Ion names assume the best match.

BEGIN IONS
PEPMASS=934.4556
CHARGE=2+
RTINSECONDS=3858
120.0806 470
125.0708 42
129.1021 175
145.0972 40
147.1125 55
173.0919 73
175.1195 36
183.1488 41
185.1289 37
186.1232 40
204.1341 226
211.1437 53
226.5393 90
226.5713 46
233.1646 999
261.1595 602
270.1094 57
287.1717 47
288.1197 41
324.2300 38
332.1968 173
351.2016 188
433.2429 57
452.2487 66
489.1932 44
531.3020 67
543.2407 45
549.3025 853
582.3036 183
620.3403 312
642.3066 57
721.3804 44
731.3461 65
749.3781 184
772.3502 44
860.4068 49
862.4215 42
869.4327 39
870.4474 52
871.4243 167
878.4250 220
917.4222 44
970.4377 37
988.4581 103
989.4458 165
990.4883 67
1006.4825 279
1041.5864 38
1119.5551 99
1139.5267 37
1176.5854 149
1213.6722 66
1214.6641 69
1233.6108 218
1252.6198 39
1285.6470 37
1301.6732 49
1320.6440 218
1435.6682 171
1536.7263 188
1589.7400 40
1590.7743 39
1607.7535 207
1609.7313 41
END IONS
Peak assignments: 147.11 y1 +K | 204.13 y2 +G | 351.20 y3 +F | 452.25 y4 +T | 549.30 y5 +P | 620.34 y6 +A | 749.38 y7 +E | 878.43 y8 +E | 1006.48 y9 +Q | 1176.59 y11 +GI | 1233.61 y12 +G | 1320.64 y13 +S | 1435.67 y14 +D | 1536.73 y15 +T | 1607.75 y16 +A | 261.16 b2 +FI | 332.20 b3 +A | 433.24 b4 +T | 862.42 b9 | 990.49 b10 +Q | 129.10 y1-H2O | 186.12 y2-H2O | 860.41 y8-H2O | 1589.74 y16-H2O | 233.16 a2 | 145.10 AT-CO internal | 173.09 AT internal | 185.13 IA internal | 270.11 ATD-H2O internal | 288.12 ATD internal | 120.08 immonium F
Candidate peptides: {"FIATDSGGIQEEAPTFGK": "99%"}
Precursor error: -1.8 ppm | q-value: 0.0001 | Protein match: UDP-N-acetylglucosamine 2-epimerase (non-hydrolyzing) (Ferpe_0737, H9UBG4) | Location: 275-292 | Taxon: Fervidobacterium pennivorans

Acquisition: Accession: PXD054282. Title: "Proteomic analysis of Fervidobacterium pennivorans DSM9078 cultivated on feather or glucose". The biological source of the sample is Fervidobacterium pennivorans DSM 9078. Experimental condition: strain: DSM 9078; genome: CP003260. The enzyme used for digestion was trypsin. Note that the instrument was Orbitrap Exploris 480.